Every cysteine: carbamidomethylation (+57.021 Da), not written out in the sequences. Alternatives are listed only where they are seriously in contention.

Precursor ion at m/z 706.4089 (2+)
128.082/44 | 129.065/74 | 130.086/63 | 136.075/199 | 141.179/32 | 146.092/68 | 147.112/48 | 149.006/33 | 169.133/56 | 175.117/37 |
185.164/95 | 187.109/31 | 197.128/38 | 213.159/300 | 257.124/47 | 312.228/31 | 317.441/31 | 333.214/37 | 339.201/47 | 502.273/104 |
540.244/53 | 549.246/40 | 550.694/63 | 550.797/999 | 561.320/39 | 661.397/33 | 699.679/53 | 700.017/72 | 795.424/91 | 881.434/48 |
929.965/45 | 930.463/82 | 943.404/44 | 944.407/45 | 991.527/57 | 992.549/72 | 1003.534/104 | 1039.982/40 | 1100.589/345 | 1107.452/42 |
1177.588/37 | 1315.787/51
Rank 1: VLVPPMNYIPLR
Conf.: 90%
Elemental formula: C67H110N16O15S | Calculated mass: 1410.8057 Da | Mass error: -1.8 ppm | Cleavages seen: 5 of 11 | Order not fixed by the main ion series: V1-L2, P5-N7, Y8-L11
Peak assignments: [(136.075, "immonium Y"), (169.133, "int(VP-CO)"), (175.117, "y1"), (185.164, "a2"), (197.128, "int(VP)"), (213.159, "b2"), (312.228, "b3"), (502.273, "y8^2+"), (550.797, "y9^2+"), (661.397, "y5"), (1003.534, "y8"), (1100.589, "y9")]

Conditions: Source species: Caenorhabditis elegans. Experimental condition: material: embryos; treatment: heat stress (26 °C); extract: GFP-Trap immunoprecipitation. Cleavage enzyme: trypsin. Spectra were acquired by HCD fragmentation; the instrument was Orbitrap Exploris 480.